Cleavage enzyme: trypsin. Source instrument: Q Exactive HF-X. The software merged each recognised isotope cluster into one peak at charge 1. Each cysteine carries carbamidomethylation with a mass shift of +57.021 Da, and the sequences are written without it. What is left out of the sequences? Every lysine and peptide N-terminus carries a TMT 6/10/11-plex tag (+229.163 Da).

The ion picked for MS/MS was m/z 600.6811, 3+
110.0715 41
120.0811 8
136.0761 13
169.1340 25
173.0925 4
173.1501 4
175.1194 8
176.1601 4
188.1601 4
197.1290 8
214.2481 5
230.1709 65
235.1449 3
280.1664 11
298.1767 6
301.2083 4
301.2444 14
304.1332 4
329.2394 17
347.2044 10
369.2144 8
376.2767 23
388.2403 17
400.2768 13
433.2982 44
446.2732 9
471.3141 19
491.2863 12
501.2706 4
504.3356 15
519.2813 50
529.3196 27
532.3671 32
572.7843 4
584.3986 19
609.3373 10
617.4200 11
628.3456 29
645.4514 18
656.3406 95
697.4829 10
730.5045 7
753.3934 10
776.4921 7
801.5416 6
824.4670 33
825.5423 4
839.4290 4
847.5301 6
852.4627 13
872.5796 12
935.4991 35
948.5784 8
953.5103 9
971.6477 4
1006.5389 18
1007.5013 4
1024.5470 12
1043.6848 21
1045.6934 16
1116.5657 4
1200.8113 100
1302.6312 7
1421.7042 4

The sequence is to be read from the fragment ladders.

The precursor m/z of 600.6811 at charge 3+ translates to a neutral mass of 1799.021 Da.

From a start of water plus a proton (19.018), the y ions read from the C-terminal end:
y1 376.2767: +357.2589 = K(+229.16)
y2 433.2982: +57.0215 = G
y3 532.3671: +99.0689 = V
y4 645.4514: +113.0843 = L/I
y5 776.4921: +131.0407 = M
y6 847.5301: +71.0380 = A
y7 948.5784: +101.0483 = T
The whole peptide (MH+) lies 851.45 above the last y ion, matching residues left unassigned

b ladder, read from the N-terminal end, beginning with a proton (1.007):
b1 301.2083: +300.2010 = A with the terminal +229.16
b2 388.2403: +87.0320 = S
b3 519.2813: +131.0410 = M
b4 656.3406: +137.0593 = H
b5 753.3934: +97.0528 = P
b6 852.4627: +99.0693 = V
b7 953.5103: +101.0476 = T
b8 1024.5470: +71.0367 = A

The match is the peptide ASMHPVTAMLVGK. Its calculated mass is 1799.020 Da. The steps do not tell L from I, so the letters chosen there are not shown by the ladders.

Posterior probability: 99%
Assigned peaks: y1 at 376.28; y2 at 433.30; y3 at 532.37; y4 at 645.45; y5 at 776.49; y6 at 847.53; y7 at 948.58; b1 at 301.21; b2 at 388.24; b3 at 519.28; b4 at 656.34; b5 at 753.39; b6 at 852.46; b7 at 953.51; b8 at 1024.55; b3-H2O at 501.27; b7-H2O at 935.50; b8-H2O at 1006.54; a3 at 491.29; a4 at 628.35; a6 at 824.47; internal PV-CO at 169.13; internal TA at 173.09; internal PV at 197.13; internal PVT-H2O at 280.17; internal PVT at 298.18; internal TAM at 304.13; internal PVTA at 369.21; immonium H at 110.07; intact tag at 230.17